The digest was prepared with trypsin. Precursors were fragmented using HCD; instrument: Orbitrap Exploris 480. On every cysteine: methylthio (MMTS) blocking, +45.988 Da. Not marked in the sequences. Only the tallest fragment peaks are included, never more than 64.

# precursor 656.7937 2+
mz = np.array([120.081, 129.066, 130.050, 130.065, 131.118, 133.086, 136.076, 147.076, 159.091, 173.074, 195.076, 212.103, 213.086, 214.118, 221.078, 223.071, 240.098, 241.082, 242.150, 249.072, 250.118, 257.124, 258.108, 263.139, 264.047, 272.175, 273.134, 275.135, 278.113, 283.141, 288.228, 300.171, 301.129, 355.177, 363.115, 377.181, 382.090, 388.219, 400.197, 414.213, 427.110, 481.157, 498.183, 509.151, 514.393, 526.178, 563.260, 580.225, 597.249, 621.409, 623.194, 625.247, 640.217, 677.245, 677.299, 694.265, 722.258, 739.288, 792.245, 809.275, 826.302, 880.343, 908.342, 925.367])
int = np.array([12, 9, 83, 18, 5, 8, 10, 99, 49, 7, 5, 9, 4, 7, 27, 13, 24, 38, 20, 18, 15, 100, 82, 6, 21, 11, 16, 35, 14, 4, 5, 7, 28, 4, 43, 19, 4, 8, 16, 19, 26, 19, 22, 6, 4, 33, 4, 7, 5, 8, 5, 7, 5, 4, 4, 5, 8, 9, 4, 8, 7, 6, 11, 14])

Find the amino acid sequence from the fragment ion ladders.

The neutral mass of the precursor (m/z 656.7937, 2+) is 1311.573 Da.

y series, C-terminal end first, starting from the mass of water plus a proton (19.018):
y1 147.076: +128.058 = Q
y2 275.135: +128.059 = Q
y3 388.219: +113.084 = L/I
What remains between the final y ion and the whole peptide (MH+)? 924.36 = a gap of unknown composition

b ladder from the N-terminus, baseline proton = 1.007:
b2 249.072: +248.065 = a gap consistent with C(+45.99) + V, or M(+15.99) + T
b3 363.115: +114.043 = N
b4 526.178: +163.063 = Y
b5 625.247: +99.069 = V
b6 739.288: +114.041 = N
b7 925.367: +186.079 = W
MH+ minus water minus the last b ion: 369.20 = a gap of unknown composition

So far the sequence reads {248.065}NYVNWLQQ, with masses in place of the unread parts. Read L as L or I.

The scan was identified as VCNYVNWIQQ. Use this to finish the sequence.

The gap of 248.065 is VC[Methylthio], calculated 248.065.
Peptide mass: 1311.574 Da (calculated).

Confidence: firm, 99%
Annotated peaks: y1-H2O at 129.066; y1-NH3 at 130.050; imm Y at 136.076; y1 at 147.076; imm W at 159.091; internal VN at 214.118; a2 at 221.078; internal IQ at 242.150; b2 at 249.072; internal NY-CO at 250.118; y2-H2O at 257.124; y2-NH3 at 258.108; internal YV at 263.139; internal CN at 264.047; internal WI-CO at 272.175; internal NW-CO at 273.134; y2 at 275.135; internal NY at 278.113; internal WI at 300.171; internal NW at 301.129; b3 at 363.115; internal NYV at 377.181; y3 at 388.219; internal VNW at 400.197; internal NWI at 414.213; internal CNY at 427.110; a4 at 498.183; b4-NH3 at 509.151; b4 at 526.178; internal YVNW at 563.260; a5 at 597.249; b5 at 625.247; b6-NH3 at 722.258; b6 at 739.288; b7-NH3 at 908.342; b7 at 925.367